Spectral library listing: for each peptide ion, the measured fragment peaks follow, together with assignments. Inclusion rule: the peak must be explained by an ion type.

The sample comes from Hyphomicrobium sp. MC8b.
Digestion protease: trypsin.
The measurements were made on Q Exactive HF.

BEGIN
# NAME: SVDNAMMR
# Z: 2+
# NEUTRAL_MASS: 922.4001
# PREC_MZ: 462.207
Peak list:
159.113 100% [a2]
72.081 22% [imm. V]
175.119 19% [y1]
737.305 16% [y6]
622.279 13% [y5]
301.113 11% [int(DNA)]
187.107 10% [b2]
230.077 8% [int(DN)]
87.056 7% [imm. N]
508.240 6% [y4]
289.133 6% [y2-NH3]
104.053 6% [imm. M]
306.159 6% [y2]
158.092 4% [y1-NH3]
437.199 4% [y3]
112.087 3% [imm. R-NH3]
186.087 2% [int(NA)]
720.279 2% [y6-NH3]
605.257 2% [y5-NH3]
420.171 1% [y3-NH3]
432.153 1% [int(DNAM)]
317.126 1% [int(NAM)]
END
Certainty: 99%

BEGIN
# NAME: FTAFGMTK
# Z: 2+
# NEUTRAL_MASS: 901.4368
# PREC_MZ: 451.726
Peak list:
120.081 100% [imm. F]
129.102 28% [y1-H2O]
248.161 20% [y2]
221.128 14% [a2]
84.081 13% [imm. K-NH3]
231.113 11% [b2-H2O]
147.113 10% [y1]
276.134 9% [int(AFG)]
436.221 7% [y4]
583.295 7% [y5]
230.150 6% [y2-H2O]
654.327 6% [y6]
130.087 5% [y1-NH3]
74.061 5% [imm. T]
104.053 4% [imm. M]
249.124 2% [b2]
302.146 2% [b3-H2O]
755.374 1% [y7]
418.212 1% [y4-H2O]
101.107 1% [imm. K]
END
Certainty: 99%

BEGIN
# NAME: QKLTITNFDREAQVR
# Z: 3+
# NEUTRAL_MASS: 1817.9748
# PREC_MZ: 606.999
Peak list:
781.916 100% [y13++]
725.374 81% [y12++]
239.150 53% [b2-H2O]
175.119 43% [y1]
379.717 39% [y6++]
618.309 33% [y10++]
240.133 32% [b2-NH3]
187.144 31% [int(LT-CO)]
674.847 27% [y11++]
215.138 23% [int(LT)]
1218.571 17% [y10-NH3]
1117.533 16% [y9-NH3]
353.221 14% [b3-NH3]
1003.492 14% [y8-NH3]
567.784 8% [y9++]
370.241 7% [b3]
473.284 7% [y4]
758.413 6% [y6]
257.159 6% [b2]
601.326 6% [p-NH3+++]
158.093 5% [y1-NH3]
END
Certainty: 99%

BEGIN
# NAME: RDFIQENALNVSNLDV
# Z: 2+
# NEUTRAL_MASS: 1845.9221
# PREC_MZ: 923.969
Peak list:
1201.596 100% [b10]
974.467 90% [b8]
1087.552 77% [b9]
1272.668 75% [a11]
202.082 57% [int(SN)]
1059.553 51% [a9]
903.429 38% [b7]
228.134 37% [int(LN)]
660.347 37% [b5]
532.287 34% [b4]
946.472 33% [a8]
650.837 30% [b11++]
1300.660 30% [b11]
789.388 30% [b6]
487.736 30% [b8++]
315.167 23% [int(SNL)]
430.193 22% [int(SNLD)]
200.139 21% [int(LN-CO)]
229.117 19% [int(LD)]
1501.724 18% [b13]
186.124 18% [int(NV-CO)]
272.135 17% [b2]
1173.595 16% [a10]
504.292 16% [a4]
214.119 15% [int(NV)]
1184.563 15% [b10-NH3]
1387.689 15% [b12]
301.150 13% [int(NVS)]
761.397 13% [a6]
1473.737 12% [a13]
283.140 12% [int(NVS-H2O)]
233.113 11% [y2]
957.443 11% [b8-NH3]
299.171 10% [int(NAL)]
1359.698 9% [a12]
201.122 6% [int(LD-CO)]
601.299 6% [b10++]
419.205 6% [b3]
632.351 6% [a5]
414.235 5% [int(LNVS)]
343.159 5% [int(NLD)]
1484.705 5% [b13-NH3]
END
Certainty: 99%

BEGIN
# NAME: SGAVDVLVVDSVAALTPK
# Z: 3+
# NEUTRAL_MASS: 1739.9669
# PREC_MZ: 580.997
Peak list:
244.165 100% [y2]
600.372 53% [y6]
642.345 40% [b7]
345.213 39% [y3]
430.192 38% [b5]
216.098 37% [b3]
215.103 32% [int(VD)]
145.061 31% [b2]
901.498 22% [y9]
187.108 22% [int(SV)]
529.257 21% [b6]
741.414 20% [b8]
412.183 20% [b5-H2O]
328.186 20% [y3-NH3]
529.340 19% [y5]
284.126 18% [int(VDS-H2O)]
129.102 17% [y1-H2O]
226.155 16% [y2-H2O]
786.468 16% [y8]
315.168 16% [b4]
147.113 15% [y1]
314.170 14% [int(VDV)]
624.335 14% [b7-H2O]
1000.564 14% [y10]
213.160 14% [int(VL)]
511.250 13% [b6-H2O]
302.135 13% [int(VDS)]
185.164 13% [int(VL-CO)]
159.113 12% [int(SV-CO)]
130.087 12% [y1-NH3]
357.215 11% [int(AALT)]
287.172 10% [a4]
171.113 10% [int(AV)]
256.166 10% [y5-H2O++]
171.149 9% [int(VV-CO)]
699.436 9% [y7]
440.285 9% [y4-H2O]
286.139 8% [int(AVD)]
501.267 8% [a6]
458.297 8% [y4]
343.160 8% [int(GAVD)]
329.183 8% [int(SVAA)]
215.139 8% [int(LT)]
614.347 6% [a7]
199.144 6% [int(VV)]
143.118 6% [int(AV-CO)]
258.144 6% [int(SVA)]
286.175 6% [int(ALT)]
169.098 5% [int(SV-H2O)]
END
Certainty: 99%